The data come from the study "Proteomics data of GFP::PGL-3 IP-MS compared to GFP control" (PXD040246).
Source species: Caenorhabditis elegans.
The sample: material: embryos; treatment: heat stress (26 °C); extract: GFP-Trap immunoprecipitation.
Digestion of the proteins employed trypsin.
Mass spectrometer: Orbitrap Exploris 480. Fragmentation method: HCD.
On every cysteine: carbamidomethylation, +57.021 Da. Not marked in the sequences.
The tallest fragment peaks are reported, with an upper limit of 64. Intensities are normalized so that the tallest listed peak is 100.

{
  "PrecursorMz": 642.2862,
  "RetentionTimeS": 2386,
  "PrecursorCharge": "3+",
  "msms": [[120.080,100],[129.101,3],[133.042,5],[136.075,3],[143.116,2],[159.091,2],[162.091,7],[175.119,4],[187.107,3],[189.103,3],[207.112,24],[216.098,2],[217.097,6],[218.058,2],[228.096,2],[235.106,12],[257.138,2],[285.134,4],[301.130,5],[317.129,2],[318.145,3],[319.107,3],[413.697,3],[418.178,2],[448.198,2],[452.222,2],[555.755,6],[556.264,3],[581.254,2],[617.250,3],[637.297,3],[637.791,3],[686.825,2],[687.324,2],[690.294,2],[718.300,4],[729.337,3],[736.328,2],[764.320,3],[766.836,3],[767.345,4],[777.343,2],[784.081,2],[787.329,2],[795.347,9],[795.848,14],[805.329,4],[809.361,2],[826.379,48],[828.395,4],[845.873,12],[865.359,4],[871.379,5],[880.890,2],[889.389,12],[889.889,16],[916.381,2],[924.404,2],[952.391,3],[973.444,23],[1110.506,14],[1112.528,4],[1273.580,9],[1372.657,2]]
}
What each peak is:
m/z 175.119: y(1)+ +R
m/z 452.222: y(3)+ +NY
m/z 729.337: y(5)+ +NY
m/z 826.379: y(6)+ +P
m/z 413.697: y(6)++
m/z 973.444: y(7)+ +F
m/z 1110.506: y(8)+ +H
m/z 555.755: y(8)++
m/z 1273.580: y(9)+ +Y
m/z 637.297: y(9)++
m/z 1372.657: y(10)+ +V
m/z 686.825: y(10)++
m/z 766.836: y(11)++ +C
m/z 795.347: y(12)++ +G
m/z 845.873: y(13)++ +T
m/z 889.389: y(14)++ +S
m/z 235.106: b(2)+ +FS
m/z 952.391: b(8)+
m/z 809.361: y(6)-NH3+
m/z 880.890: y(14)-NH3++
m/z 217.097: b(2)-H2O+
m/z 318.145: b(3)-H2O+
m/z 207.112: a(2)+
m/z 924.404: a(8)+
m/z 218.058: internal GC
m/z 257.138: internal HF-CO
m/z 285.134: internal HF
m/z 301.130: internal YH
m/z 317.129: internal GCV
m/z 319.107: internal TGC
m/z 448.198: internal YHF
m/z 120.080: immonium F
m/z 133.042: immonium C(cam)
m/z 136.075: immonium Y
m/z 687.324: y(10)++ isotope
m/z 767.345: y(11)++ isotope
m/z 795.848: y(12)++ isotope
m/z 889.889: y(14)++ isotope
Candidates:
1. FSTGCVYHFPNYNYR (0.99)
Formula: C89H117N23O24S; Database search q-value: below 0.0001; Taxon: Caenorhabditis elegans; Observed mass: 1923.837 Da; Order taken from the database: N11-Y12, N13-Y14